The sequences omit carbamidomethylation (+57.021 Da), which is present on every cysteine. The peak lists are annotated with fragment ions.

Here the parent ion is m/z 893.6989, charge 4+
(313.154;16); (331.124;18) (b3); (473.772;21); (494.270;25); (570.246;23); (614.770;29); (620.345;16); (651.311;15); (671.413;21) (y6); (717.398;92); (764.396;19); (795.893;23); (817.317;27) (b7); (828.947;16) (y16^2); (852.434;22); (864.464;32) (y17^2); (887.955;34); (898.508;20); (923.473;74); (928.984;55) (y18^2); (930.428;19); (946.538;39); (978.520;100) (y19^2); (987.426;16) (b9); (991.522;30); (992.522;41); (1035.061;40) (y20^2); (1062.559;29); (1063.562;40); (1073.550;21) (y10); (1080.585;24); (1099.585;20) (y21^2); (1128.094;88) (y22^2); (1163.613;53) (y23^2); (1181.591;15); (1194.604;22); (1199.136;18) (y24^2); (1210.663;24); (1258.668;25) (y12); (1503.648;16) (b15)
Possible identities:
* SQDLDEELGSTAAGEIVEADVAIGKGDETPLTNVK: fairly high, 90%
Chemical formula: C150H247N39O61; Calculated monoisotopic mass: 3570.7425 Da; Error: +6.7 ppm; Source protein: Bromodomain-containing protein 8 (BRD8, Q9H0E9); Location: 541-575; Species: Homo sapiens; Observed mass: 3570.766 Da

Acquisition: The specimen is from Homo sapiens. Experimental condition: strain: U2OS; treatment: hydroxyurea; time: 2 h; extract: His10-SUMO-2 conjugate purification (denaturing). Protease used: trypsin. Spectra were acquired by HCD fragmentation.